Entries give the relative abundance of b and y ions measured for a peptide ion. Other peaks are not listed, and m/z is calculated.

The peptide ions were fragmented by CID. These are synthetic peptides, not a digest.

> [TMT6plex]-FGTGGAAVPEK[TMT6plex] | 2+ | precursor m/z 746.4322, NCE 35
602.371=100 y3
890.493=67 b8
791.425=45 b7
376.276=27 y1
720.388=17 b6
1116.589=14 b10
701.440=13 y4
377.239=12 b1
1115.626=11 y10
772.477=9 y5
957.557=8 y8
535.308=7 b3
649.351=7 b5
434.260=5 b2
592.329=5 b4
843.514=4 y6
900.535=4 y7
1058.604=3 y9
505.318=2 y2

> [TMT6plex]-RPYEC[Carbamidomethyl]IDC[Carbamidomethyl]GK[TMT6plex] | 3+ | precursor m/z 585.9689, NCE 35
593.328=100 y3
468.234=51 b5^2+
708.355=50 y4
433.297=42 y2
388.219=40 b4^2+
524.776=33 b6^2+
555.760=21 y7^2+
376.276=14 y1
386.271=14 b1
662.305=14 b8^2+
582.289=11 b7^2+
821.439=10 y5
981.469=9 y6
685.818=8 y9^2+
1163.572=8 b7
690.816=7 b9^2+
775.430=6 b4
323.697=5 b3^2+
297.168=3 y3^2+
935.461=3 b5
411.223=2 y5^2+
646.387=2 b3
354.681=1 y4^2+
483.324=1 b2
491.238=1 y6^2+

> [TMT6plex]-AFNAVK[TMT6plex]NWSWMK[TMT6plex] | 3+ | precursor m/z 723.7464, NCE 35
695.406=100 b8^2+
602.366=94 b7^2+
780.428=75 y4
935.016=69 y11^2+
545.345=56 b6^2+
693.396=56 y3
738.922=54 b9^2+
376.276=44 y1
861.482=42 y10^2+
507.316=40 y2
831.961=40 b10^2+
633.356=33 b4
804.460=29 y9^2+
966.507=25 y5
1080.550=25 y6
768.942=23 y8^2+
732.424=21 b5
897.482=21 b11^2+
301.207=19 b1
562.319=19 b3
448.276=13 b2
1089.682=6 b6
1203.725=4 b7
1437.808=2 y7

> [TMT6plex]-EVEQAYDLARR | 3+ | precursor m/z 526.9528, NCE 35
258.174=100 y4^2+
702.870=67 b10^2+
175.119=61 y1
587.324=57 b3
496.767=47 y8^2+
1064.510=41 b7
786.419=40 b5
715.382=32 b4
515.341=29 y4
458.281=28 b2
359.213=17 b1
397.219=11 y6^2+
610.823=11 y10^2+
630.368=10 y5
315.688=8 y5^2+
432.738=6 y7^2+
402.257=5 y3
201.632=4 y3^2+
331.220=4 y2
793.432=4 y6
949.483=4 b6
561.289=3 y9^2+
1177.594=2 b8
1248.631=2 b9

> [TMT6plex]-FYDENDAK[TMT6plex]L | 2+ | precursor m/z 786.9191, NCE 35
655.329=100 b3
1013.441=98 b6
560.397=97 y3
918.509=66 y6
721.372=44 b8^2+
1196.600=22 y8
1033.536=15 y7
377.239=14 b1
540.302=11 b2
489.360=10 y2
1084.479=8 b7
675.424=6 y4
898.414=6 b5
789.467=1 y5

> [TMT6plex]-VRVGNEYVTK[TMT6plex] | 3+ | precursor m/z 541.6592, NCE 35
442.761=100 b6^2+
477.323=83 y2
524.293=66 b7^2+
576.392=37 y3
739.455=37 y4
376.276=28 y1
573.827=22 b8^2+
434.753=16 y5^2+
868.498=13 y5
378.240=12 b5^2+
624.351=12 b9^2+
370.231=6 y4^2+
647.869=6 y9^2+
884.515=5 b6
243.174=2 b2^2+
491.774=2 y6^2+
1047.578=2 b7
1146.647=2 b8
239.165=1 y2^2+
288.700=1 y3^2+
321.218=1 b4^2+
755.473=1 b5

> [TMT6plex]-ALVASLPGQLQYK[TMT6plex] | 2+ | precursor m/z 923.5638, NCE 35
1062.615=100 y7
784.513=31 b6
671.429=30 b5
584.397=20 b4
1333.768=19 y10
1262.731=16 y9
414.291=15 b2
1175.699=9 y8
539.339=8 y2
780.482=7 y4
1432.836=7 y11
301.207=6 b1
376.276=5 y1
965.562=4 y6
1066.646=3 b9
1179.730=3 b10
1307.788=3 b11
1545.920=3 y12
513.360=2 b3
908.540=2 y5
1470.852=2 b12

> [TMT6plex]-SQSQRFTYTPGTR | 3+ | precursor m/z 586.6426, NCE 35
664.843=100 b9^2+
792.404=72 b12^2+
741.881=63 b11^2+
430.241=56 y4
942.468=56 y8
408.730=54 b5^2+
795.400=51 y7
694.352=49 y6
614.320=44 b8^2+
532.293=39 b3
531.289=33 y5
660.351=23 b4
445.261=21 b2
721.363=18 y12^2+
549.788=11 y9^2+
657.333=11 y11^2+
175.119=9 y1
317.202=9 b1
482.264=7 b6^2+
1328.680=5 b9
333.188=4 y3
713.370=4 b10^2+
816.453=4 b5
215.624=2 y4^2+
276.167=2 y2
471.738=2 y8^2+
1227.632=2 b8

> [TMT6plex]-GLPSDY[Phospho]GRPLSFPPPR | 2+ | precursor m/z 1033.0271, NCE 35
699.387=100 b5
1366.667=67 y11
466.277=41 y4
999.439=35 b7
833.393=28 y14^2+
400.276=27 b2
1599.777=26 b12
700.378=24 y6
945.971=24 b15^2+
910.515=23 y8
1155.540=18 b8
613.346=17 y5
784.867=16 y13^2+
1665.778=16 y14
889.935=15 y15^2+
813.462=14 y7
683.342=12 b10^2+
897.445=10 b14^2+
1568.726=10 y13
584.361=8 b4
1365.677=8 b10
800.392=7 b12^2+
942.417=7 b6
1123.637=6 y10
1890.935=6 b15
562.322=5 y10^2+
1452.709=5 b11
1252.593=4 b9
1481.694=4 y12
369.224=3 y3
726.858=3 b11^2+
1696.830=3 b13
1793.882=3 b14
533.811=2 y9^2+
741.350=2 y12^2+
848.919=2 b13^2+
1066.616=2 y9
455.761=1 y8^2+
578.273=1 b8^2+
1778.863=1 y15

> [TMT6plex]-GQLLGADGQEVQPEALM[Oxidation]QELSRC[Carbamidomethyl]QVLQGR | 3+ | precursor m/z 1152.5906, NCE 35
1286.634=100 y22^2+
884.504=70 b7
1408.177=30 y25^2+
641.418=20 b4
1103.574=20 y9
1425.754=20 b12
1651.849=20 b14
528.334=10 b3
902.961=10 y15^2+
1464.719=10 y26^2+

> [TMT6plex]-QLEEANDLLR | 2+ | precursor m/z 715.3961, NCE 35
1029.505=100 b7
401.287=57 y3
1072.563=39 y9
600.355=32 b3
701.394=31 y6
729.398=29 b4
358.229=25 b1
959.479=23 y8
830.437=22 y7
1142.589=21 b8
1255.673=21 b9
471.313=13 b2
800.435=12 b5
914.478=6 b6
516.314=3 y4
630.357=3 y5
288.203=2 y2